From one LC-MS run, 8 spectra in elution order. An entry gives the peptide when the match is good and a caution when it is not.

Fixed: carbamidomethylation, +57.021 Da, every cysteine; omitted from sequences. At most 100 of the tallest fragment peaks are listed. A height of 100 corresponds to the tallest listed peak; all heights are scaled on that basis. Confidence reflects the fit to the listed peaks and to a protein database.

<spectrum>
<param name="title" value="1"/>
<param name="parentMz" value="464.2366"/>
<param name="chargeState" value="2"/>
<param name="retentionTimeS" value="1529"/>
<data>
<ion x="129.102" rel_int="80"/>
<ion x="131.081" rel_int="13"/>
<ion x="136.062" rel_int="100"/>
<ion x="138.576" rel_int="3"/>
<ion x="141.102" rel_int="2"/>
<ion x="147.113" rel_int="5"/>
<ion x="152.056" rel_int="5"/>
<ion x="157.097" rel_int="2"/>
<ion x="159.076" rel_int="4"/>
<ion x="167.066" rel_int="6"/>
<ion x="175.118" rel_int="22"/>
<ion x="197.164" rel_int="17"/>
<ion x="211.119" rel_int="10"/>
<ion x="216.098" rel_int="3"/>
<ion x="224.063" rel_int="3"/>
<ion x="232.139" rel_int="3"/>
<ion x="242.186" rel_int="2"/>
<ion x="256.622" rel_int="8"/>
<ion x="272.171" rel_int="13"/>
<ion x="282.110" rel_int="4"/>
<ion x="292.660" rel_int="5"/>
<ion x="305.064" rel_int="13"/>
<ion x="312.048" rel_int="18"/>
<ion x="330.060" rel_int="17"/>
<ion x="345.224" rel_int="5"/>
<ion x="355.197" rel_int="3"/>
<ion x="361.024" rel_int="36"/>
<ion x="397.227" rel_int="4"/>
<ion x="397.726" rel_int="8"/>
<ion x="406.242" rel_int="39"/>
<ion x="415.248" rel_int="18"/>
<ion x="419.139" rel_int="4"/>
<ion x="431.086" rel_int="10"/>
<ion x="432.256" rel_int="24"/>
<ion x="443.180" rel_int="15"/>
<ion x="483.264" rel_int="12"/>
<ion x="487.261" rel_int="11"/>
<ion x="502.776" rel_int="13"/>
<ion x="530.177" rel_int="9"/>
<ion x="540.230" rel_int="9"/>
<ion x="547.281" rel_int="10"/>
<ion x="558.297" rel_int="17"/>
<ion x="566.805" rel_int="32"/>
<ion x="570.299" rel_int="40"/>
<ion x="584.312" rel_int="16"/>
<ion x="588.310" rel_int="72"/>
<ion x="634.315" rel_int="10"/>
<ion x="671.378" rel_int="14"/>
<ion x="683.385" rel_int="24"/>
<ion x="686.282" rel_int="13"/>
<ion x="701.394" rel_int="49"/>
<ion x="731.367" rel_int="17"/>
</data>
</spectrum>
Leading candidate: KLS[Phospho]SSLGR
Assignment confidence: low, 50%
Could also be: KLSS[Phospho]SLGR (low, 45%)
Same sequence; the site is what is uncertain.
Organism: Homo sapiens
Identified fragments under the best match: [(175.118, "y1"), (232.139, "y2"), (242.186, "b2"), (345.224, "y3"), (415.248, "precursor-H3PO4++"), (432.256, "y4"), (588.310, "y6-H3PO4"), (686.282, "y6"), (701.394, "y7-H3PO4")]

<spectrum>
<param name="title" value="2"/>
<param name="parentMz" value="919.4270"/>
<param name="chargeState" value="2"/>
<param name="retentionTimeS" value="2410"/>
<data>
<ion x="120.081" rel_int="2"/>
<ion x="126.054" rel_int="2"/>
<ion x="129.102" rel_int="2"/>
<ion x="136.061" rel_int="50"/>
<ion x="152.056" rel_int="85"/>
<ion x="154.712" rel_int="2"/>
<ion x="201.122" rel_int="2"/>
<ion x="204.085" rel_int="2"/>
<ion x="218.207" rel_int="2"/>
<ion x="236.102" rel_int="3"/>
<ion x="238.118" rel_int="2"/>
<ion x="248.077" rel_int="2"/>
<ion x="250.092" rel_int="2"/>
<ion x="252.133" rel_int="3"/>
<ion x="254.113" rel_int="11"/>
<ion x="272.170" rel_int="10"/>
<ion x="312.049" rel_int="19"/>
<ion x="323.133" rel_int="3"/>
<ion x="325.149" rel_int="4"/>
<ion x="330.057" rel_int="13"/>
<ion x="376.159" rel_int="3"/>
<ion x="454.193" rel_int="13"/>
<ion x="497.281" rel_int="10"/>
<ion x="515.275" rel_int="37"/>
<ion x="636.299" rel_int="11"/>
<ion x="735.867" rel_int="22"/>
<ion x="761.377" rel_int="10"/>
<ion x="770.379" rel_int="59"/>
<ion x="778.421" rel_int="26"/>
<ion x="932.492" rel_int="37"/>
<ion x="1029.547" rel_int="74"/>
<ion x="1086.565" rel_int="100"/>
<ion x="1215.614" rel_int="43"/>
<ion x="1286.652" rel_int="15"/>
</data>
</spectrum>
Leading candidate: LSS[Phospho]PSAEGPPGPPSGPAPR
Assignment confidence: high, 98%
Could also be: none close
Mods: phosphorylation on S3
Organism: Homo sapiens
Identified fragments: [(201.122, "b2"), (252.133, "int(GPP)"), (272.170, "y2"), (497.281, "y5"), (515.275, "y11++"), (735.867, "y16++"), (770.379, "y17-H3PO4++"), (778.421, "y8"), (932.492, "y10"), (1029.547, "y11"), (1086.565, "y12"), (1215.614, "y13"), (1286.652, "y14")]

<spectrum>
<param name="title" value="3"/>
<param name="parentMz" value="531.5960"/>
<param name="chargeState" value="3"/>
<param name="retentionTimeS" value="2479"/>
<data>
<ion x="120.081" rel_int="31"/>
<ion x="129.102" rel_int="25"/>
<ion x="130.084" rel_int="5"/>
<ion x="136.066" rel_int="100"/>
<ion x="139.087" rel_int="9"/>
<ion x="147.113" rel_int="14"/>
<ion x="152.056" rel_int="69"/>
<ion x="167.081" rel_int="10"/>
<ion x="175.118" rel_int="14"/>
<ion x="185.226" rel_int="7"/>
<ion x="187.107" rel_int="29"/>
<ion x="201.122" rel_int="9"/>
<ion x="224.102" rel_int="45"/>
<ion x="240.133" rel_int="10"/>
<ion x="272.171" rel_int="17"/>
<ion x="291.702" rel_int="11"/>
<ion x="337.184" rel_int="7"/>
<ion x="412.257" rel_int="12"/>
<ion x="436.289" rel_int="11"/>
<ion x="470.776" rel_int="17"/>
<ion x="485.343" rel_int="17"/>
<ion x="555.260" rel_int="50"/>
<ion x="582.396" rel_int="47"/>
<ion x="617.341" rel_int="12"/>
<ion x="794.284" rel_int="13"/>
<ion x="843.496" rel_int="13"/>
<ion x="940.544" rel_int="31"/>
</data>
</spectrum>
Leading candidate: S[Phospho]PGLSMPSSSPPIKK
Assignment confidence: high, 99%
Could also be: none close
Mods: phosphorylation on S1
Organism: Homo sapiens
Identified fragments: [(129.102, "y1-H2O"), (130.084, "y1-NH3"), (147.113, "y1"), (167.081, "b2-H3PO4"), (201.122, "int(LS)"), (224.102, "b3-H3PO4"), (291.702, "y5++"), (337.184, "b4-H3PO4"), (436.289, "int(PPIK)"), (470.776, "y9++"), (485.343, "y4"), (555.260, "b6-H3PO4"), (582.396, "y5"), (843.496, "y8"), (940.544, "y9")]

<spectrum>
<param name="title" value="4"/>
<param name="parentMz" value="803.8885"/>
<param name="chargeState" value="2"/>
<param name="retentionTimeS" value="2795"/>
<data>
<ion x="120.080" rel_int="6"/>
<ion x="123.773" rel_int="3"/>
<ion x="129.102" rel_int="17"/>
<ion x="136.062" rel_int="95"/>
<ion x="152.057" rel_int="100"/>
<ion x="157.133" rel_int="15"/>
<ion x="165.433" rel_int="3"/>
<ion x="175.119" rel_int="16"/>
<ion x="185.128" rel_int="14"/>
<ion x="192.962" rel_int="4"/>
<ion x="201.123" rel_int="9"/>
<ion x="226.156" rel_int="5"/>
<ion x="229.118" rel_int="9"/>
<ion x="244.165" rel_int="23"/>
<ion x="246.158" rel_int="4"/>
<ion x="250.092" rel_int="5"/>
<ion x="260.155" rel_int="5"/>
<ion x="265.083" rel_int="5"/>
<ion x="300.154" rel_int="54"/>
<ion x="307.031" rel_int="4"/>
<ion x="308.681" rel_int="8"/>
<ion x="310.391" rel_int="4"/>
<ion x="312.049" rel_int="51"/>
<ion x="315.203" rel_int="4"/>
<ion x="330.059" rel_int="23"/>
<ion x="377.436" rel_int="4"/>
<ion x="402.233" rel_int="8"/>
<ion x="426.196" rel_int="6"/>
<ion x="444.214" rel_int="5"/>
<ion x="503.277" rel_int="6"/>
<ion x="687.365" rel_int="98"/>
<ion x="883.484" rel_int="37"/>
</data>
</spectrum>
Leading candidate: ALDLGSS[Phospho]PVPSSTAPK
Assignment confidence: low, 60%
Could also be: ALDLGS[Phospho]SPVPSSTAPK (very low, 30%)
Same sequence; the site is what is uncertain.
Organism: Homo sapiens
Identified fragments under the best match: [(129.102, "y1-H2O"), (157.133, "a2"), (185.128, "b2"), (226.156, "y2-H2O"), (244.165, "y2"), (300.154, "b3"), (315.203, "y3"), (503.277, "y5"), (687.365, "y7"), (883.484, "y9")]

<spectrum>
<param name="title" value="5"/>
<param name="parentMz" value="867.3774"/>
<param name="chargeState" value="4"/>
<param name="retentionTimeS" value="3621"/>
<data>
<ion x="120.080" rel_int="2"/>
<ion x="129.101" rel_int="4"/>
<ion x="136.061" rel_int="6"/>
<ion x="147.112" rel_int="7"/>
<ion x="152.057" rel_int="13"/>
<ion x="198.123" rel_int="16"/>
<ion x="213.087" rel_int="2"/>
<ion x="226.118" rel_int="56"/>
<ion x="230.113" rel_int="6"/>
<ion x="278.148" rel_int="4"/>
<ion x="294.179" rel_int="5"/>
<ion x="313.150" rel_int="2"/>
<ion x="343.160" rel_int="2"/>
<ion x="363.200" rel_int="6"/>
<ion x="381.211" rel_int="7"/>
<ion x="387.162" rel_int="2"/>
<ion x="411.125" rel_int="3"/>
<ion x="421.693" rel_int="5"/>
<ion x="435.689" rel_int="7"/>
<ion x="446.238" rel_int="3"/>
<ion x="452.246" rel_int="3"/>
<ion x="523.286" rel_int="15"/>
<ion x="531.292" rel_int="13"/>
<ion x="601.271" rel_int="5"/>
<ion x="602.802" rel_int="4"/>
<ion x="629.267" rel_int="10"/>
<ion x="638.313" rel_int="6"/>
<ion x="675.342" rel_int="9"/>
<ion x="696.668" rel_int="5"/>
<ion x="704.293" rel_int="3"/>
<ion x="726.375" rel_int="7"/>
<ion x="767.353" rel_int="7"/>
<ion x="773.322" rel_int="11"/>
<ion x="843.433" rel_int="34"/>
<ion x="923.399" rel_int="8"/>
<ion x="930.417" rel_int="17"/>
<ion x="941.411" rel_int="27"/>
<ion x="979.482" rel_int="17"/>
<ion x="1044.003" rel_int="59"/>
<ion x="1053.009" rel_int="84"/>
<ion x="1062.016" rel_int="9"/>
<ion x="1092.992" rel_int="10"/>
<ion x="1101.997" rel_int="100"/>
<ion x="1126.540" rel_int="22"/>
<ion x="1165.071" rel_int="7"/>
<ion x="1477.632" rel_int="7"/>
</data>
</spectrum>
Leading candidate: TQT[Phospho]PPVS[Phospho]PAPQPTEERLPSS[Phospho]PVYEDAASFK
Assignment confidence: medium, 75%
Could also be: TQT[Phospho]PPVS[Phospho]PAPQPTEERLPS[Phospho]SPVYEDAASFK (very low, 20%)
Same sequence; the site is what is uncertain.
Organism: Homo sapiens
Identified fragments under the best match: [(120.080, "imm. F"), (129.101, "y1-H2O"), (147.112, "y1"), (198.123, "int(PQ-CO)"), (213.087, "b2-NH3"), (226.118, "int(PQ)"), (230.113, "b2"), (294.179, "y2"), (313.150, "b3-H3PO4"), (363.200, "y3-H2O"), (381.211, "y3"), (411.125, "b3"), (452.246, "y4"), (523.286, "y5"), (629.267, "int(PPVS[Phospho]PA)"), (638.313, "y6"), (704.293, "b6"), (726.375, "int(PTEERL)"), (767.353, "y7"), (773.322, "b7-H3PO4"), (930.417, "y8"), (941.411, "b9-H3PO4"), (1053.009, "y19-H3PO4++"), (1092.992, "y19-H2O++"), (1101.997, "y19++"), (1126.540, "y10"), (1477.632, "y13")]

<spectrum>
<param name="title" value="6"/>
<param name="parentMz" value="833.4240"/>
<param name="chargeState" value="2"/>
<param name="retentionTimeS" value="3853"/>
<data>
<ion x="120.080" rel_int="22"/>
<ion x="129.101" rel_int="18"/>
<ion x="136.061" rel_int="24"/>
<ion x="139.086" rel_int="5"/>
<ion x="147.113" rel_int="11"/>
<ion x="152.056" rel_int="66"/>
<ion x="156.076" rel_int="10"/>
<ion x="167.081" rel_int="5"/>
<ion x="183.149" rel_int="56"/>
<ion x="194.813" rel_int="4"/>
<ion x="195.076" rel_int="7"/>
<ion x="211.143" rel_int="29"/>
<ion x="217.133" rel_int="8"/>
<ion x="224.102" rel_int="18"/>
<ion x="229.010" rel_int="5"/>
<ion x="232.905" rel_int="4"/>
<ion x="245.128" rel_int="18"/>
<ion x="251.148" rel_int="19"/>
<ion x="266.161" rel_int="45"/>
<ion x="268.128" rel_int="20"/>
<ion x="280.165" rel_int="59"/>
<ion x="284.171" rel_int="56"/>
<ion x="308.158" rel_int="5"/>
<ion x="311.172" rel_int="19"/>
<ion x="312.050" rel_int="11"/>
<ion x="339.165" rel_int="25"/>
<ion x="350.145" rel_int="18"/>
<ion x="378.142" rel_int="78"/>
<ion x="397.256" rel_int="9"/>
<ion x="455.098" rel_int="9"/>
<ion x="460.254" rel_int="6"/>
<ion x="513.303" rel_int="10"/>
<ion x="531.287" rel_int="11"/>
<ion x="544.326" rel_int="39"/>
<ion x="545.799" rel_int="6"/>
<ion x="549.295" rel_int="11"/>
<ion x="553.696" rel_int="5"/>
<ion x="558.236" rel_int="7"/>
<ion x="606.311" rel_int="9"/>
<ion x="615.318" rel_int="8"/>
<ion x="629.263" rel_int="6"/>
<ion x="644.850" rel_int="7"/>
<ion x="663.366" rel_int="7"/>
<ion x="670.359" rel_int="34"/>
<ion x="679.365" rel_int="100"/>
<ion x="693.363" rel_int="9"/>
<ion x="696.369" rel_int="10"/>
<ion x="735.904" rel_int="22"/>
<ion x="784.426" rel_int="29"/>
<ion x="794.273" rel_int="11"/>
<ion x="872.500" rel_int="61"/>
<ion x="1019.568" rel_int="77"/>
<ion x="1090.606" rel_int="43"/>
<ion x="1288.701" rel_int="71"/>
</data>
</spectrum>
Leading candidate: PLS[Phospho]PTAFSLQFLHK
Assignment confidence: high, 99%
Could also be: none close
Mods: phosphorylation on S3
Organism: Homo sapiens
Identified fragments: [(120.080, "imm. F"), (129.101, "y1-H2O"), (147.113, "y1"), (183.149, "a2"), (211.143, "b2"), (251.148, "int(LH)"), (266.161, "y2-H2O"), (280.165, "b3-H3PO4"), (284.171, "y2"), (350.145, "a3"), (378.142, "b3"), (397.256, "y3"), (544.326, "y4"), (545.799, "y9++"), (549.295, "b6-H3PO4"), (558.236, "b5-H2O"), (629.263, "b6-H2O"), (644.850, "y11++"), (679.365, "y12-H3PO4++"), (696.369, "b7-H3PO4"), (735.904, "y13-H3PO4++"), (784.426, "precursor-H3PO4++"), (872.500, "y7"), (1019.568, "y8"), (1090.606, "y9"), (1288.701, "y11")]

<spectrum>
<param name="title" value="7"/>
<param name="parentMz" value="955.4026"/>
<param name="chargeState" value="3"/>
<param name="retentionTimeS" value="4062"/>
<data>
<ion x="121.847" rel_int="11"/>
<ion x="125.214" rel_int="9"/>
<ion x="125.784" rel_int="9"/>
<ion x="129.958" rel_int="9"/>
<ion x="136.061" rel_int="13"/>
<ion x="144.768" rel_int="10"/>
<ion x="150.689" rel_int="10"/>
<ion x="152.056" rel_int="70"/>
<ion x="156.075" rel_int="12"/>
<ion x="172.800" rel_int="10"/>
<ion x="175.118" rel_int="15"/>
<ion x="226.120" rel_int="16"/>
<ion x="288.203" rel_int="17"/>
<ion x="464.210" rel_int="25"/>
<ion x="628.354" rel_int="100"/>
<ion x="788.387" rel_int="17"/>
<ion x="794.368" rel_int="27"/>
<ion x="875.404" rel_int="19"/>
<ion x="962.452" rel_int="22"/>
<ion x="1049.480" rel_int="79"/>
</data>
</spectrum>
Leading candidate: GM[Oxidation]EGLIS[Phospho]PTEAMGNSNGASSSCPGWLR isolated at M+2
Assignment confidence: low, 40%
Could also be: GMEGLIS[Phospho]PTEAM[Oxidation]GNSNGASSSCPGWLR isolated at M+2 (low, 40%); GM[Oxidation]EGLISPTEAMGNS[Phospho]NGASSSCPGWLR isolated at M+2 (very low, 5%); another sequence or form (very low, 15%)
Same sequence; the site is what is uncertain.
Organism: Homo sapiens
Identified fragments under the best match: [(175.118, "y1"), (288.203, "y2"), (628.354, "y5"), (788.387, "y6"), (875.404, "y7"), (962.452, "y8"), (1049.480, "y9")]

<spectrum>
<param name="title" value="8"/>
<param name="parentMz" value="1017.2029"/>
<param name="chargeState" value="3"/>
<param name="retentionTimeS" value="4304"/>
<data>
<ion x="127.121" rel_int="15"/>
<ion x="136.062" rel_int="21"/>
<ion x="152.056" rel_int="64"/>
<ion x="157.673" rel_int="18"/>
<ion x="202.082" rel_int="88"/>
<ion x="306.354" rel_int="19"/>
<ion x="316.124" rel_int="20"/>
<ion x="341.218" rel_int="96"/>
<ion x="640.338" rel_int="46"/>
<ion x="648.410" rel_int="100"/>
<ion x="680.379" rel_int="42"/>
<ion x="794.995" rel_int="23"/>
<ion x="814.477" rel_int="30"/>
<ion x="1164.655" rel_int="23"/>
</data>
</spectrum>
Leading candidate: NSNPVIAELSQAINSGTLLSKPS[Phospho]PPLPPK
Assignment confidence: low, 55%
Could also be: another sequence or form (low, 45%)
Identified fragments: [(202.082, "b2"), (316.124, "b3"), (341.218, "y3"), (648.410, "y6"), (814.477, "y8-H3PO4")]

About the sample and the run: The sample comes from Homo sapiens. The sample: material: cancer cell line. The protease used was trypsin. What were the spectra measured on? Q Exactive Plus.